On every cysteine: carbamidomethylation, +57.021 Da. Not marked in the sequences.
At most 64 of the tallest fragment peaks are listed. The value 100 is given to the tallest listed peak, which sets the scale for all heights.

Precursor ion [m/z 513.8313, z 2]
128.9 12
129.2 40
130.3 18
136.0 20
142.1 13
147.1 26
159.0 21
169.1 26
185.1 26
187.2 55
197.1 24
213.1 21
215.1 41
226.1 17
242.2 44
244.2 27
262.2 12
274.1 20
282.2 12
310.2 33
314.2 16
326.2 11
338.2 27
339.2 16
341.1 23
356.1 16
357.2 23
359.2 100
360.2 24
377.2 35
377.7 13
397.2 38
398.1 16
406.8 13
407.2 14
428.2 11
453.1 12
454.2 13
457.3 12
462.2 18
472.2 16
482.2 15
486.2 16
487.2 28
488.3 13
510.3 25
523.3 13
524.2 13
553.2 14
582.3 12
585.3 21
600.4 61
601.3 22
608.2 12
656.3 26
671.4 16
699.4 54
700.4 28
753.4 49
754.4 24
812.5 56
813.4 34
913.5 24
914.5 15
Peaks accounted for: 147.1 is y1 | 262.2 is y2 | 359.2 is y3 | 487.2 is y4 | 600.4 is y5 | 699.4 is y6 | 812.5 is y7 | 406.8 is y7(2+) | 913.5 is y8 | 457.3 is y8(2+) | 215.1 is b2 | 582.3 is y5-H2O | 197.1 is b2-H2O | 310.2 is b3-H2O | 187.2 is a2 | 244.2 is y4(2+) or y2-H2O | 341.1 is y3-H2O or y6-H2O(2+) | 360.2 is y3 M+1 | 601.3 is y5 M+1 | 700.4 is y6 M+1 | 813.4 is y7 M+1 | 914.5 is y8 M+1
First choice: LTLVLKPDK
Confidence in the match: 0.99
Mods: none
Molecular formula: C48H87N11O13
Intensity explained: 46%
Bond coverage: 8 of 8
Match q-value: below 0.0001
Protein match: Peptidase M16C associated (Tery_1179, Q116N7)
Residues: 466-474
Species: Trichodesmium erythraeum
Order taken from the database: none

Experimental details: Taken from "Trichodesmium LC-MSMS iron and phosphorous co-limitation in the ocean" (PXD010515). Material from Trichodesmium erythraeum IMS101 was analysed. For digestion, trypsin was used. The instrument was Orbitrap Fusion. MS2 resolution: low (0.5 m/z tolerance).